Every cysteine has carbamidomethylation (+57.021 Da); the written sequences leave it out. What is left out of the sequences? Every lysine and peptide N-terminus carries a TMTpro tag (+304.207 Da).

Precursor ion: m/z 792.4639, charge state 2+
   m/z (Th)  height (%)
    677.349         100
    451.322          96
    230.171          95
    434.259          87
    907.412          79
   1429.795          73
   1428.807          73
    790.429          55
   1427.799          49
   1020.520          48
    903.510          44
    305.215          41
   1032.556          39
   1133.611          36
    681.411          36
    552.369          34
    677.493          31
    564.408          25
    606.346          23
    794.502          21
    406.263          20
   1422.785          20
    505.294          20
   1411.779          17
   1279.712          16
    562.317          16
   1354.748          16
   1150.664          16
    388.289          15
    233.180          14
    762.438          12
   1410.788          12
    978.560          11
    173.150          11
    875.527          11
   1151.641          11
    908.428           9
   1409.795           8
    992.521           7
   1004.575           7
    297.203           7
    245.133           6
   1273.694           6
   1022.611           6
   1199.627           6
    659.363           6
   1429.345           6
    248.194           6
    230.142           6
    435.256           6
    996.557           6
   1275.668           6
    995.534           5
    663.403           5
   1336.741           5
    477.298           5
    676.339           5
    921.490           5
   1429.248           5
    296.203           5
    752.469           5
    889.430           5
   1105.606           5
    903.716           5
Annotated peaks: 451.322 is y1; 552.369 is y2; 681.411 is y3; 794.502 is y4; 1022.611 is y6; 1150.664 is y7; 434.259 is b1; 562.317 is b2; 677.349 is b3; 790.429 is b4; 903.510 is b5; 1032.556 is b6; 1133.611 is b7; 663.403 is y3-H2O; 406.263 is a1; 762.438 is a4; 1105.606 is a7; 305.215 is cleaved tag
Top candidate: EQDLLETK
Match probability: 99%
Elemental formula: C57[13C]14H120N12[15N]4O23
Precursor error: +4.4 ppm
Explained intensity: 45%
Bonds covered: 7 of 7
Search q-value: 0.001
Protein: Leucine zipper putative tumor suppressor 1 (Lzts1, P60853)
Location: 353-360
Protein's organism: Mus musculus
Stretches of unproven order: none

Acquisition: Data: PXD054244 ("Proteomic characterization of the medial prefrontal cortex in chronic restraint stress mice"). The sample material stems from Mus musculus. Sample conditions: material: medial prefrontal cortex. Enzyme used for proteolysis: trypsin. The peptides were measured on Orbitrap Fusion Lumos.